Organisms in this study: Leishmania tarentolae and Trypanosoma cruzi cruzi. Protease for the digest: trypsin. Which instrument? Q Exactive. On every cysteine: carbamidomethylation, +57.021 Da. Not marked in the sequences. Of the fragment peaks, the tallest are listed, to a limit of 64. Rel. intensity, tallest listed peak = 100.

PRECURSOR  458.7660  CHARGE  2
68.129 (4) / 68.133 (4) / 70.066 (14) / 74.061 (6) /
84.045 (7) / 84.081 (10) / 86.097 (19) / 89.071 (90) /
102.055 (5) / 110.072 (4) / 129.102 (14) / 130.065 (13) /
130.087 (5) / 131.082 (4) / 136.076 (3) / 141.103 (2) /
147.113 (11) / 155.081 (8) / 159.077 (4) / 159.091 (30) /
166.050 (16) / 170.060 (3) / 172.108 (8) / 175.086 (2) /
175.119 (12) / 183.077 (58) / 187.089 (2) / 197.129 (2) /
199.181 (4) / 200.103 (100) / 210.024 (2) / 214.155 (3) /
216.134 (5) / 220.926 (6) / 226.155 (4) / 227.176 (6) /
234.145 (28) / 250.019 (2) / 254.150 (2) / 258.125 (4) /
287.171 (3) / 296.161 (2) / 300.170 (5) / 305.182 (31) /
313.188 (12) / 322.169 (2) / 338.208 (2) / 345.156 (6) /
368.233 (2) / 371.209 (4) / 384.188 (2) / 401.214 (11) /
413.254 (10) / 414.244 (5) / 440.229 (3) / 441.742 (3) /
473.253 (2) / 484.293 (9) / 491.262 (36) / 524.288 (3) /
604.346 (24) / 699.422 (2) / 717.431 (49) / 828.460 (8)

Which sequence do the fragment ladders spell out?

Given a precursor m/z of 458.7660 and a charge of 2+, the neutral mass equals 915.517 Da.

y-ion ladder, read starting at the C-terminus, from H2O plus a proton (19.018):
y1 147.113: +128.095 = K
y2 234.145: +87.032 = S
y3 305.182: +71.037 = A
y4 491.262: +186.080 = W
y5 604.346: +113.084 = L/I
y6 717.431: +113.085 = L/I
Last y -> MH+ (whole peptide): 199.09 = a gap (could be A + Q, in either order)

b ladder, read from the N-terminal end, beginning with a proton (1.007):
b2 200.103: +199.096 = a gap (could be A + Q, in either order)
b3 313.188: +113.085 = L/I

So far the sequence reads {199.096}LLWASK, with masses in place of the unread parts. Leu and Ile weigh the same, so both are written L.

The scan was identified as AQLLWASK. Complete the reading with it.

199.096 = AQ (calculated 199.096)
The whole peptide comes to 915.518 Da, against 915.517 measured.

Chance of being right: 0.99
Fragment ions: y_1 +K = 147.11, y_2 +S = 234.15, y_3 +A = 305.18, y_4 +W = 491.26, y_5 +L = 604.35, y_6 +L = 717.43, b_2 +AQ = 200.10, b_3 +L = 313.19, y_1-H2O = 129.10, y_1-NH3 = 130.09, y_2-H2O = 216.13, y_3-H2O = 287.17, y_4-H2O = 473.25, y_6-H2O = 699.42, y_7-NH3 = 828.46, y_7-H2O 2+ = 414.24, b_2-NH3 = 183.08, b_3-NH3 = 296.16, a_2 = 172.11, int(AS-CO) = 131.08, int(AS) = 159.08, int(LL-CO) = 199.18, int(LL) = 227.18, int(WA) = 258.13, int(LW) = 300.17, int(WAS) = 345.16, int(LWA) = 371.21, int(LLW) = 413.25, int(LLWA) = 484.29, imm. Q-NH3 = 84.05, imm. K-NH3 = 84.08, imm. L/I = 86.10, imm. W = 159.09